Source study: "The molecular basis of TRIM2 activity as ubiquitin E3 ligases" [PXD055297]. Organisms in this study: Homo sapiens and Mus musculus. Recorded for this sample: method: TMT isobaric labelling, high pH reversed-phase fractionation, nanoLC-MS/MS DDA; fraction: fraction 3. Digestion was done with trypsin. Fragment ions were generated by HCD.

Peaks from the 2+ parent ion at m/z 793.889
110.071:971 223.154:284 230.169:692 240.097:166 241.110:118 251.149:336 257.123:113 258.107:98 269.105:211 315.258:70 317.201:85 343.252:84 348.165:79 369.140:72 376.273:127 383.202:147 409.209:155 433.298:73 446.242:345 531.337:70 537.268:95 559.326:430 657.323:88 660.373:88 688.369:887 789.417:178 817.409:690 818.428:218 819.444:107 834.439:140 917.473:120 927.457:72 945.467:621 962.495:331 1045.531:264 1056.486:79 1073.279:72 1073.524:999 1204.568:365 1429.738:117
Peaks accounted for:
383.20  y3
317.20  b1
446.24  b2
559.33  b3
688.37  b4
817.41  b5
945.47  b6
1073.52  b7
1204.57  b8
927.46  b6-18
531.34  a3
660.37  a4
789.42  a5
917.47  a6
1045.53  a7
223.15  internal HL-28
240.10  internal EQ-18
241.11  internal MH-28
251.15  internal HL
257.12  internal QQ
258.11  internal EQ
269.11  internal MH
110.07  imm H
230.17  cleaved tag
Proposed sequence: (+229.16)-SELEEQQMHLN [0.99]
Modified residues: a TMT 6/10/11-plex tag on the N-terminus | Chemical formula: C63[13C]4H108N17[15N]O24S | Calculated monoisotopic mass: 1585.7609 Da | Share of listed intensity explained: 81% | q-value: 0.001 | Cleavage: one end was not made by the enzyme